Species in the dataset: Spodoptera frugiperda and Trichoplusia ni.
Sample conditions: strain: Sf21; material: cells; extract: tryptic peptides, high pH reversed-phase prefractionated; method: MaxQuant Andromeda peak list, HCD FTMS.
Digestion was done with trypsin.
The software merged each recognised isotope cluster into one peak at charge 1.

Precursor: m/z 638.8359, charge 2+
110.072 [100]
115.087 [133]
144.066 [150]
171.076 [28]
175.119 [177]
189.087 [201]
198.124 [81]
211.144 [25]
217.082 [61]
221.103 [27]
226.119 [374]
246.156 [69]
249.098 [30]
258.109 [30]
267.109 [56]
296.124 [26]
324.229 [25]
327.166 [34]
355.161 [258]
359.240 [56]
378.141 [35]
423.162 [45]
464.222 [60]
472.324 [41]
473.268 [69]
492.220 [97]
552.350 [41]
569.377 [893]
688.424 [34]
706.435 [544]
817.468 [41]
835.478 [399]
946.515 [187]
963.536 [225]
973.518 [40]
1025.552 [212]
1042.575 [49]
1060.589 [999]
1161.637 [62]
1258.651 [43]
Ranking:
  DTPQEHPLLAR - confident
Elemental formula: C55H89N17O18
Precursor mass error: +0.1 ppm
Bond coverage: 10 of 10
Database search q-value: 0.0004
Precursor neutral mass: 1275.657 Da
Stretches of unproven order: none
Assignments: 175.119 y1, 246.156 y2, 359.240 y3, 472.324 y4, 569.377 y5, 706.435 y6, 835.478 y7, 963.536 y8, 1060.589 y9, 1161.637 y10, 217.082 b2, 552.350 y5-NH3, 817.468 y7-H2O, 946.515 y8-NH3, 473.268 y8-H2O²⁺, 1042.575 y9-H2O, 296.124 b3-H2O, 189.087 a2, 198.124 internal PQ-CO, 211.144 internal PL, 226.119 internal PQ, 249.098 internal EH-H2O, 258.109 internal QE, 267.109 internal EH, 324.229 internal PLL, 327.166 internal TPQ, 355.161 internal PQE, 492.220 internal PQEH, 110.072 imm. H